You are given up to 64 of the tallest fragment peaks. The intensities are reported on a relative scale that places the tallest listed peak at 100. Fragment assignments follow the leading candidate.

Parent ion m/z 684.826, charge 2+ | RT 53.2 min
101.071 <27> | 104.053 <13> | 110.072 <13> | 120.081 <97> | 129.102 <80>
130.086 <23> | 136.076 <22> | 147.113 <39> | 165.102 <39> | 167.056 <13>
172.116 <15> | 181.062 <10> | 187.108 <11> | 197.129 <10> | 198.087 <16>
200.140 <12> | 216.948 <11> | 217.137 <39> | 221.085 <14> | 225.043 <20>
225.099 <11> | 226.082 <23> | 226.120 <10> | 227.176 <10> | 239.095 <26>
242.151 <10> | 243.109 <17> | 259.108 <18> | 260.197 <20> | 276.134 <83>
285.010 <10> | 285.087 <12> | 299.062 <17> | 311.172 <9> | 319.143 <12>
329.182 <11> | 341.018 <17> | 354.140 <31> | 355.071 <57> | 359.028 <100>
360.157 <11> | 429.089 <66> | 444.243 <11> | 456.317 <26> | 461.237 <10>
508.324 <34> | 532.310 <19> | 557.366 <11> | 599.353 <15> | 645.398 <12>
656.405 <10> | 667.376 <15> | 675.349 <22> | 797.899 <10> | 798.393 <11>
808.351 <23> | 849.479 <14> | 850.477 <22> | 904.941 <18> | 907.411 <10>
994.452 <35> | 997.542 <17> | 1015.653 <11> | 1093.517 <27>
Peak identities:
| m/z | ion |
|---|---|
| 101.071 | imm Q |
| 104.053 | imm M |
| 120.081 | imm F |
| 129.102 | y1-H2O |
| 130.086 | y1-NH3 |
| 147.113 | y1 |
| 259.108 | b2-NH3 |
| 276.134 | b2 |
| 329.182 | y3-NH3 |
| 461.237 | y4 |
| 808.351 | y7 |
| 907.411 | y8 |
| 994.452 | y9 |
| 1093.517 | y10 |
Ranking:
* FQVSVTMDDAQK (near certain)
Intensity explained: 33%
Bond coverage: 6 of 11
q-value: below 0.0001
Source protein: Serine/threonine-protein kinase WNK1 (Wnk1, P83741)
Protein positions: 1855-1866
Order not fixed by the main ion series: F1-Q2, T6-D8, D9-Q11

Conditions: The analysed material came from Mus musculus. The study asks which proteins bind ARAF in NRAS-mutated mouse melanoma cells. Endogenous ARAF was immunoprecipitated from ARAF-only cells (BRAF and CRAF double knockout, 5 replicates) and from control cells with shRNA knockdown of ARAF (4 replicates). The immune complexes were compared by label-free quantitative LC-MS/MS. Conditions of this sample: strain: NRAS-mutated mouse melanoma cells; material: cultured melanoma cells; medium: HAM F-12 with 10% fetal bovine serum; extract: anti-ARAF immunoprecipitation, on-bead tryptic digest. Cleaved with trypsin. Run on Q Exactive HF-X, fragmented with HCD.